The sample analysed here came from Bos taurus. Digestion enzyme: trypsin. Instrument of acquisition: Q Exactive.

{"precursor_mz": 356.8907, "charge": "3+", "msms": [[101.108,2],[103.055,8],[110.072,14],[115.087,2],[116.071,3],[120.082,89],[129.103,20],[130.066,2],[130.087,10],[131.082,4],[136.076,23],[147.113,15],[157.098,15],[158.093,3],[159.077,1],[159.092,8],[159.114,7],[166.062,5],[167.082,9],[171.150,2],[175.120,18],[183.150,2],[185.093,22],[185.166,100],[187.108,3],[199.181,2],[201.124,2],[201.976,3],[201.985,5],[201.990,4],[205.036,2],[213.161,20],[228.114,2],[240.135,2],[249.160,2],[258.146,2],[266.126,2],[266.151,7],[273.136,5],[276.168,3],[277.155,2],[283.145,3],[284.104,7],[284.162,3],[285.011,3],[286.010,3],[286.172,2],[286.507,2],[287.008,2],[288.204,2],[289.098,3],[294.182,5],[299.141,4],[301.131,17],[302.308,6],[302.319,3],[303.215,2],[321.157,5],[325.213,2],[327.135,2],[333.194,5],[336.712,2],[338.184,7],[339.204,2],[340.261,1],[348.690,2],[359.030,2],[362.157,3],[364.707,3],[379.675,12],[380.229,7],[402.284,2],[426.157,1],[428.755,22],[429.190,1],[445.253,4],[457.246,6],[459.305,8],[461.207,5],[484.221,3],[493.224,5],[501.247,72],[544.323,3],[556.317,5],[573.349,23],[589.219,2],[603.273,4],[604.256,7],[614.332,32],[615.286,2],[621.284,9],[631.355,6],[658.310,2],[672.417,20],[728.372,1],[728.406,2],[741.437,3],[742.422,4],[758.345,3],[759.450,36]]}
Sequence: LVPSVNGVRK (confidence 99%)
Modified residues: none | Intensity explained: 37% | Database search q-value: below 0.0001 | Protein match: C-1-tetrahydrofolate synthase, cytoplasmic (MTHFD1, A4FUD0)
Fragment annotation: 147.113 -> y1, 303.215 -> y2, 402.284 -> y3, 459.305 -> y4, 573.349 -> y5, 672.417 -> y6, 336.712 -> y6^2, 759.450 -> y7, 380.229 -> y7^2, 428.755 -> y8^2, 286.172 -> y8^3, 213.161 -> b2, 129.103 -> y1-H2O, 130.087 -> y1-NH3, 556.317 -> y5-NH3, 741.437 -> y7-H2O, 742.422 -> y7-NH3, 185.166 -> a2, 266.151 -> VPS-H2O internal, 284.162 -> VPS internal, 101.108 -> immonium K, 286.507 -> y8^3 iso1